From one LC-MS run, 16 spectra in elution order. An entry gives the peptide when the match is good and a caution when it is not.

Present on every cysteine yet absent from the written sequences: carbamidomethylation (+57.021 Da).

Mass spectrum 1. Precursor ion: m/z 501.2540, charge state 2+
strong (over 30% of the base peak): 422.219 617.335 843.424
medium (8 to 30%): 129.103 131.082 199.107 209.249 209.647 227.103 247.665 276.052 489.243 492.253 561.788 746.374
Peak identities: y(4) = 489.243, y(5) = 617.335, y(6) = 746.374, y(7) = 843.424, y(7)^2+ = 422.219, a(2) = 131.082, parent-18^2+ = 492.253, int TP = 199.107, int PE = 227.103
Candidates, best first: {"GTPEKANER": "99%"}
Neutral mass: 1000.493 Da

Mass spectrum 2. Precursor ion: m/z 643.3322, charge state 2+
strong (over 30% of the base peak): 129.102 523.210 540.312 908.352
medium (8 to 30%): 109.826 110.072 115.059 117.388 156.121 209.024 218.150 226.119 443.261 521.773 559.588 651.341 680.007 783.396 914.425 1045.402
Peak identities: y(2) = 218.150, y(4) = 443.261, y(5) = 540.312, y(7) = 783.396, y(9)^2+ = 521.773, y(1)-18 = 129.102, y(6)-17 = 651.341, b(2)-18 = 226.119
Candidates, best first: {"DKKMDQPPQAK": "99%"}
Neutral mass: 1284.650 Da

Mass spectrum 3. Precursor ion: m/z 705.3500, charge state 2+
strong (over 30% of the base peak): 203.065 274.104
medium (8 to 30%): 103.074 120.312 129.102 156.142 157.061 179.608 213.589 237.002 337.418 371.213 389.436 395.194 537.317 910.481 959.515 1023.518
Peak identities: y(3) = 395.194, y(9) = 1023.518, b(2) = 203.065, b(3) = 274.104, y(1)-18 = 129.102, y(9)-64 = 959.515
Candidates, best first: {"SDALNSAIDKM(+15.99)TK": "90%"}
Neutral mass: 1408.685 Da

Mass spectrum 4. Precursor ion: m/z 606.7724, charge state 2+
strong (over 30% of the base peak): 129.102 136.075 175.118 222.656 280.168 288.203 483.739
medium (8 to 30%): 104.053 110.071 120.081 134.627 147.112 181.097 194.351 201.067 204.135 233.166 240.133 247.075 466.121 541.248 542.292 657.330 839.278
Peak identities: none made
Candidates, best first: unknown
Neutral mass: 1211.530 Da

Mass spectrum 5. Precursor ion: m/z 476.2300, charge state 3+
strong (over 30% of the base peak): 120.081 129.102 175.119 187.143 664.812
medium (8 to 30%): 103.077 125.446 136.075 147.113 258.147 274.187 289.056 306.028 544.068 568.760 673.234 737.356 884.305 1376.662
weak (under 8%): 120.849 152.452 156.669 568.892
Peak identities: none made
Candidates, best first: no peptide assigned
Neutral mass: 1425.668 Da

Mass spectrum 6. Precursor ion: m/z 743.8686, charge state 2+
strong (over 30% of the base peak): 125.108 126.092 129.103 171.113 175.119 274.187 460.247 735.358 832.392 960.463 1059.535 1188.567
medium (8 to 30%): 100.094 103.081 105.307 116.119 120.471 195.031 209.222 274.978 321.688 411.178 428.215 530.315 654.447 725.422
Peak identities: none made
Candidates, best first: not identified
Neutral mass: 1485.723 Da

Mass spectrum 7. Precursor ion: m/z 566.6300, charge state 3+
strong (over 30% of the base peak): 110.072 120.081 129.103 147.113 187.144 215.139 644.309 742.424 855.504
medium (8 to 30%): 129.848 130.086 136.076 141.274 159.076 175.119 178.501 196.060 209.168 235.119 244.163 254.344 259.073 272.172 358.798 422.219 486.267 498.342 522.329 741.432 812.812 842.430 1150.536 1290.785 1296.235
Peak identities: y(1) = 147.113, y(2) = 244.163, y(5) = 486.267, y(10) = 1150.536, y(11)^2+ = 644.309, b(2) = 215.139, y(1)-18 = 129.103, y(1)-17 = 130.086, a(2) = 187.144, int PH = 235.119, imm. H = 110.072, imm. Y = 136.076
Candidates, best first: {"TLVPHYCELVGANPK": "85%", "something else": "15%"}
Neutral mass: 1696.868 Da

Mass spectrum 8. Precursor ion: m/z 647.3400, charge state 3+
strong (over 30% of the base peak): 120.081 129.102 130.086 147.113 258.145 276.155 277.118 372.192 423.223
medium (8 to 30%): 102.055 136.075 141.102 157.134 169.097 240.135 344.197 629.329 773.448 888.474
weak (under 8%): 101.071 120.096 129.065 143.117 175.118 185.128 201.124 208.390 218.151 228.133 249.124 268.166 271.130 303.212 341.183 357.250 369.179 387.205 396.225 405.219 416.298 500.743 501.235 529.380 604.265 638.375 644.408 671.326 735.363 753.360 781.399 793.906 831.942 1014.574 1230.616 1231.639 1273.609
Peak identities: none made
Candidates, best first: unknown
Neutral mass: 1938.998 Da

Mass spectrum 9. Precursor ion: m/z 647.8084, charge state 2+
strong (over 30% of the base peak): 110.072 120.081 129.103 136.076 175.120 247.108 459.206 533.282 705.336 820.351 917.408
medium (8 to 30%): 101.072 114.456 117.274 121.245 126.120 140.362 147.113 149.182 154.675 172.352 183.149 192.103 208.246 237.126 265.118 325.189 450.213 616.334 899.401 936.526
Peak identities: none made
Candidates, best first: unassigned
Neutral mass: 1293.602 Da

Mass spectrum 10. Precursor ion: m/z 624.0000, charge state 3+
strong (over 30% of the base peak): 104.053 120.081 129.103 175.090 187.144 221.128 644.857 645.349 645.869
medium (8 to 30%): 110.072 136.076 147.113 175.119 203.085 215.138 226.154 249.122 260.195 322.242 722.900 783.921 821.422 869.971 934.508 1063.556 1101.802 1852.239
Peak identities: y(1) = 147.113, y(2) = 260.195, y(3)^2+ = 187.144, y(10)^2+ = 645.869, y(12)^2+ = 783.921, y(14)^2+ = 869.971, b(2) = 203.085, y(1)-18 = 129.103, a(2) = 175.090, int TF-28 = 221.128, int TF = 249.122, imm. M = 104.053, imm. F = 120.081
Candidates, best first: {"MATFEIDEKRFEIIK": "99%"}
Neutral mass: 1868.978 Da

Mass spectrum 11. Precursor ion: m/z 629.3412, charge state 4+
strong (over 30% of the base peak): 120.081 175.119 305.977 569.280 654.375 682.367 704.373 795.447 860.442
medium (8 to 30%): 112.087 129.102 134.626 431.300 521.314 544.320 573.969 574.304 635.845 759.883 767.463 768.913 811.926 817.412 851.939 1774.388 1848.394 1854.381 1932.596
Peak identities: y(1) = 175.119, y(5) = 544.320, y(9)^2+ = 521.314, y(11)^2+ = 635.845, y(12)^2+ = 704.373, y(14)^2+ = 811.926, y(15)^2+ = 860.442, y(15)^3+ = 573.969, b(4) = 569.280, b(5) = 682.367, b(6) = 795.447, y(13)-17^2+ = 759.883, y(15)-17^2+ = 851.939, a(5) = 654.375, imm. R-17 = 112.087, y(15)^3+ iso1 = 574.304
Candidates, best first: {"REPWLLPSQHNDIIRDALGQR": "90%"}
Neutral mass: 2513.336 Da

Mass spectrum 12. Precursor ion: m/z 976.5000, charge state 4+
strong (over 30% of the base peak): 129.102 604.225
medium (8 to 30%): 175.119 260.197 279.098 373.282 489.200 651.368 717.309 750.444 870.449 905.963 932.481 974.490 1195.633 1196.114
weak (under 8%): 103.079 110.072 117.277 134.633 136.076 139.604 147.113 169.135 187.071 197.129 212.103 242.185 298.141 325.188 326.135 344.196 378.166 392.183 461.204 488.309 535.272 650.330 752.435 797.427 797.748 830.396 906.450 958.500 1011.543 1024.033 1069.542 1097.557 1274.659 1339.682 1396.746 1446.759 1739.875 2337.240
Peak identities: none made
Candidates, best first: no reliable match
Neutral mass: 3901.971 Da

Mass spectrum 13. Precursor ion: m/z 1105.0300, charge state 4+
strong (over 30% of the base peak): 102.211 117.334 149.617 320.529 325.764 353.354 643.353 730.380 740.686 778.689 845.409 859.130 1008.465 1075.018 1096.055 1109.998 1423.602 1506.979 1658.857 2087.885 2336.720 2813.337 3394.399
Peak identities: none made
Candidates, best first: none found
Neutral mass: 4416.091 Da

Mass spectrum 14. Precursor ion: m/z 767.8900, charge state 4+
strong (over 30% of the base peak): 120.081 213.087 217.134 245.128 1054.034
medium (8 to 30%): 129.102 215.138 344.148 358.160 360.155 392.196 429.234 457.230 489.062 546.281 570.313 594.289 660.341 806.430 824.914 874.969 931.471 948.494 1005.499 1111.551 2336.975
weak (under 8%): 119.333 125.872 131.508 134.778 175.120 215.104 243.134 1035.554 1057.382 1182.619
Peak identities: none made
Candidates, best first: no confident match
Neutral mass: 3067.531 Da

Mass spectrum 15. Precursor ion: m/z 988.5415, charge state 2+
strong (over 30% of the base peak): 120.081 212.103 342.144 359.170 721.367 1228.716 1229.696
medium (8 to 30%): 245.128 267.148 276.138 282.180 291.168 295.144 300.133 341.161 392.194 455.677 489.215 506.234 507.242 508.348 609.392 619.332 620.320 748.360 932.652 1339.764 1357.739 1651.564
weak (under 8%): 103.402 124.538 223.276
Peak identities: y(3) = 291.168, y(5) = 507.242, y(6) = 620.320, y(7) = 721.367, y(12) = 1228.716, y(13) = 1357.739, b(2) = 212.103, b(3) = 359.170, b(4) = 506.234, b(5) = 619.332, b(6) = 748.360, y(13)-18 = 1339.764, b(3)-18 = 341.161, b(3)-17 = 342.144, b(4)-17 = 489.215, int PF = 245.128, int FF-28 = 267.148, int PAI = 282.180, int FF = 295.144, int PFF = 392.194, int PAIII = 508.348, int PAIIIT = 609.392, imm. F = 120.081
Candidates, best first: {"NPFFLEPAIIITITDGSK": "99%"}
Neutral mass: 1975.068 Da

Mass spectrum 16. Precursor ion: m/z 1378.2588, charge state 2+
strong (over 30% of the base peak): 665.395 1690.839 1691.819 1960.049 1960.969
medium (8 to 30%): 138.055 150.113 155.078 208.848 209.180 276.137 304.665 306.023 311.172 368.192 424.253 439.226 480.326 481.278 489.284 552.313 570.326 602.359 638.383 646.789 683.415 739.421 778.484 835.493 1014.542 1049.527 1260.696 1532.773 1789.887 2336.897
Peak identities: y(4) = 489.284, y(5) = 602.359, y(6) = 739.421, y(8) = 1014.542, y(13) = 1532.773, y(15) = 1690.839, y(16) = 1789.887, y(18) = 1960.049, b(7) = 570.326, b(8) = 683.415, b(5)-18 = 368.192, b(6)-18 = 481.278, b(7)-18 = 552.313, b(8)-18 = 665.395, b(9)-18 = 778.484, b(10)-18 = 835.493, int FQ = 276.137
Candidates, best first: {"GALGSIALLGLVGTTVCSAFQHLGWVK": "90%"}
Neutral mass: 2754.503 Da

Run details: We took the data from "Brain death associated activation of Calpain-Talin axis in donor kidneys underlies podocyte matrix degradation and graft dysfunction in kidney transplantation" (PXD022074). Material from Homo sapiens was analysed. The peptides result from digestion with trypsin. For these measurements the instrument was Q Exactive HF.